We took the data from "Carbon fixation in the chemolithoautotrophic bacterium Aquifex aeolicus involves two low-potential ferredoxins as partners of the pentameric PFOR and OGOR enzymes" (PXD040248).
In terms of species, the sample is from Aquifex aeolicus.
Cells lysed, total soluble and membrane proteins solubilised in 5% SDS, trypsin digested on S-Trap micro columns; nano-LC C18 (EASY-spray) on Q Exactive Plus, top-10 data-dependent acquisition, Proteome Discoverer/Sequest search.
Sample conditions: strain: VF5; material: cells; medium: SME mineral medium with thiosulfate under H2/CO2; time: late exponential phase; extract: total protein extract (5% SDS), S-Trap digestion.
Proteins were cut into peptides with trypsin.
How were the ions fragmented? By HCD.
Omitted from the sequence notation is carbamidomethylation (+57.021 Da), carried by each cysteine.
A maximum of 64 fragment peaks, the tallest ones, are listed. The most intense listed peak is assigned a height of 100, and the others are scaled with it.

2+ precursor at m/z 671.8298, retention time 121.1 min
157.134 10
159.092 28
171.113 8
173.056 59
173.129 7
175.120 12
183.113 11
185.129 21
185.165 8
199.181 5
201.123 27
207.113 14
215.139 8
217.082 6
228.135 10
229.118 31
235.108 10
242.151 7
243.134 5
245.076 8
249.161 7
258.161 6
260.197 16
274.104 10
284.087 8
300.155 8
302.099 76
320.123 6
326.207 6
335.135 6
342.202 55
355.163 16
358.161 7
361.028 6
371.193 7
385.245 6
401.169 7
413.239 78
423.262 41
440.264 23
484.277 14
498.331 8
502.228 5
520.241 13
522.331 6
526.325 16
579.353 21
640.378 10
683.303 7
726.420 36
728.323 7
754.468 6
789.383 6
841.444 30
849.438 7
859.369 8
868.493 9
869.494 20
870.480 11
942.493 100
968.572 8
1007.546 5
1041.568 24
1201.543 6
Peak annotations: {"y2 +LK": 260.197, "y3 +Y": 423.262, "y4 +V": 522.331, "y5 +G": 579.353, "y6 +F": 726.420, "y7 +D": 841.444, "y8 +T": 942.493, "y9 +V": 1041.568, "b2 +GD": 173.056, "b3 +E": 302.099, "b4 +V": 401.169, "b3-H2O": 284.087, "a3": 274.104, "internal-VT-CO": 173.129, "internal-VT-H2O": 183.113, "internal-VT": 201.123, "internal-TD": 217.082, "internal-EV": 229.118, "internal-DE": 245.076, "internal-DFG": 320.123}
Call: GDEVTDFGVYLK [0.99]
Intensity explained: 49% | Bond coverage: 9 of 11 | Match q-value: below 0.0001 | Taxon: Aquifex aeolicus | Order not fixed by the main ion series: G1-D2, L11-K12